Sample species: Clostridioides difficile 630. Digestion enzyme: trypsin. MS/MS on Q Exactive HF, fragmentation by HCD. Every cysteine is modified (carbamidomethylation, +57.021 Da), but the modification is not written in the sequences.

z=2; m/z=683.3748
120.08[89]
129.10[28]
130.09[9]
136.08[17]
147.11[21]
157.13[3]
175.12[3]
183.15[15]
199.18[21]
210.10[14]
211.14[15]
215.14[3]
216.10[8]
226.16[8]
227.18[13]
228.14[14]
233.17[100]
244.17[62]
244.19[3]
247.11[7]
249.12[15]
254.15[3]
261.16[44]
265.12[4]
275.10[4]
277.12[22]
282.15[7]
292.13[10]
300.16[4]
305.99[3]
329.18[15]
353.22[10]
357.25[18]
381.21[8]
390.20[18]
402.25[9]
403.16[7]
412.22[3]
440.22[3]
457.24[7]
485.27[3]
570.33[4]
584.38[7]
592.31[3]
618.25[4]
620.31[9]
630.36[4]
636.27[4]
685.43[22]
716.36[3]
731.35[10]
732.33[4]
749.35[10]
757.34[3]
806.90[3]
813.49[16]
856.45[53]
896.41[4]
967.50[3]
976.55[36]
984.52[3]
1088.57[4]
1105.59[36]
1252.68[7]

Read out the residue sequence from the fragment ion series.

The neutral mass is 1364.735 Da for the 2+ precursor at m/z 683.3748.

From a start of water plus a proton (19.018), the y ions read from the C-terminal end:
y1 147.11: +128.09 = K
y2 244.17: +97.06 = P
y3 357.25: +113.08 = L/I
y5 584.38: +227.13 = a gap, perhaps A + R, or L/I + N, or Q + V
y6 685.43: +101.05 = T
y7 813.49: +128.06 = Q
y8 976.55: +163.06 = Y
y9 1105.59: +129.04 = E
y10 1252.68: +147.09 = F
What is left from the last y ion to MH+: 113.06 = L/I

With a proton (1.007) as the starting point, the b ladder from the N-terminus reads:
b2 261.16: +260.15 = a gap, perhaps F + L/I
b3 390.20: +129.04 = E
b(n) 896.41: +506.21 = a gap (residues unknown)

Given the precursor mass, the b ion at 896.41 and the y ion at 584.38 break bonds that are 114.04 apart: N
Given the precursor mass, the b ion at 896.41 and the y ion at 357.25 break bonds that are 113.09 apart: L/I

Assigned peptide IFEYQTNILPK, theoretical mass 1364.734 Da. These steps cannot tell L from I.

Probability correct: 99%
Fragment assignments:
120.08 imm(F)
129.10 y1-H2O
130.09 y1-NH3
136.08 imm(Y)
147.11 y1
183.15 internal-LP-CO
199.18 internal-IL-CO
211.14 internal-LP
216.10 internal-TN
226.16 y2-H2O
227.18 internal-IL
228.14 internal-NI
233.17 a2
244.17 y2
249.12 internal-FE-CO
261.16 b2
277.12 internal-FE
292.13 internal-YQ
329.18 internal-TNI
357.25 y3
390.20 b3
457.24 internal-QTNI
584.38 y5
685.43 y6
813.49 y7
896.41 b7
976.55 y8
1088.57 y9-NH3
1105.59 y9
1252.68 y10